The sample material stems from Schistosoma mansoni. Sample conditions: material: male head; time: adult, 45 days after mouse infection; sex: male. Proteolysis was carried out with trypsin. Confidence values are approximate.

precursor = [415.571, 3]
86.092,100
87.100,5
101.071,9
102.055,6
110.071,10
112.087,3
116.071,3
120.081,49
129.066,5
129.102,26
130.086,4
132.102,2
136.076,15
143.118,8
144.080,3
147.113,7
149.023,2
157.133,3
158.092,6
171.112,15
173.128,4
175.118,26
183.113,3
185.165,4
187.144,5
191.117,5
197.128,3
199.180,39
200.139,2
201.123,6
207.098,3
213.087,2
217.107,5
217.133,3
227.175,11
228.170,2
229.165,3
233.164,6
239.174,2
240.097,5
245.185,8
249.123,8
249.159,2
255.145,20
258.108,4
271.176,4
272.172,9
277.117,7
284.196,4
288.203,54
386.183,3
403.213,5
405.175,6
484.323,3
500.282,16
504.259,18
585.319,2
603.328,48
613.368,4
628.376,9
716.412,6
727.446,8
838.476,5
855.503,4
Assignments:
ion	m/z
y1	175.118
y2	288.203
y4	500.282
y5	628.376
y6	727.446
y7	855.503
y1-NH3	158.092
y2-NH3	271.176
y7-NH3	838.476
a2	233.164
internal FEQ	405.175
immonium Q	101.071
immonium E	102.055
immonium R-NH3	112.087
immonium F	120.081
Plausible peptides:
1) IFEQVKPDLR (prob. 99%)
Matched intensity: 31%
Protein: Putative methionyl-tRNA synthetase (G4V705)
Neutral mass: 1243.691 Da